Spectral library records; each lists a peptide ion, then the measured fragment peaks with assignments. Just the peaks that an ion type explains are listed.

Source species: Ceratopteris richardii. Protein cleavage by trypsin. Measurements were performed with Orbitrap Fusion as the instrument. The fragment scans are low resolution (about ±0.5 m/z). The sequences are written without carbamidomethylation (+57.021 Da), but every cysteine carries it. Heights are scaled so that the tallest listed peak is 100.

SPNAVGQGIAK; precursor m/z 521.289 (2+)
281.0: 18 [b3-H2O]
429.1: 15 [y9 2+]
441.3: 20 [a5]
469.2: 40 [b5]
477.7: 25 [y10 2+]
511.9: 93 [precursor-H2O 2+]
573.3: 100 [y6]
574.2: 24 [y6 M+1]
672.4: 41 [y7]
857.4: 18 [y9]
Chance of being right: 0.99

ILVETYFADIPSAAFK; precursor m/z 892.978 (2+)
620.3: 100 [y6]
621.3: 20 [y6 M+1]
701.3: 13 [b6-H2O]
719.3: 15 [b6]
720.3: 5 [b6 M+1]
733.3: 21 [y7]
734.4: 5 [y7 M+1]
780.1: 10 [y14 2+]
848.4: 55 [y8]
849.5: 17 [y8 M+1]
866.4: 16 [b7]
919.4: 48 [y9]
920.4: 22 [y9 M+1]
937.5: 9 [b8]
1034.5: 5 [b9-H2O]
1052.5: 21 [b9]
1053.5: 9 [b9 M+1]
1066.5: 66 [y10]
1067.4: 38 [y10 M+1]
1137.5: 4 [a10]
1147.5: 20 [b10-H2O]
1148.6: 11 [b10-H2O M+1]
1165.6: 42 [b10]
1166.5: 19 [b10 M+1]
1229.6: 29 [y11]
1230.5: 15 [y11 M+1]
1330.6: 13 [y12]
1420.7: 5 [b13]
1459.6: 10 [y13]
1460.6: 7 [y13 M+1]
1491.7: 5 [b14]
Chance of being right: 0.95
Close rivals: ILVETYFADIPAAAYK 0.05

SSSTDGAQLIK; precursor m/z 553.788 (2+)
373.3: 10 [y3]
466.9: 13 [y9 2+]
535.4: 63 [b6]
544.5: 100 [precursor-H2O 2+]
629.5: 7 [y6]
744.5: 11 [y7]
845.5: 14 [y8]
932.4: 17 [y9]
933.3: 7 [y9 M+1]
960.4: 19 [b10]
961.5: 7 [b10 M+1]
Chance of being right: 0.99

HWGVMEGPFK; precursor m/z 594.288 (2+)
296.1: 21 [a2]
324.2: 47 [b2]
431.2: 24 [y4-NH3]
448.2: 28 [y4]
480.2: 16 [b4]
585.5: 59 [precursor-H2O 2+]
586.2: 47 [precursor-NH3 2+]
708.2: 16 [y6]
740.3: 23 [b6]
864.3: 100 [y8]
865.4: 65 [y8 M+1]
1050.4: 44 [y9]
Chance of being right: 0.99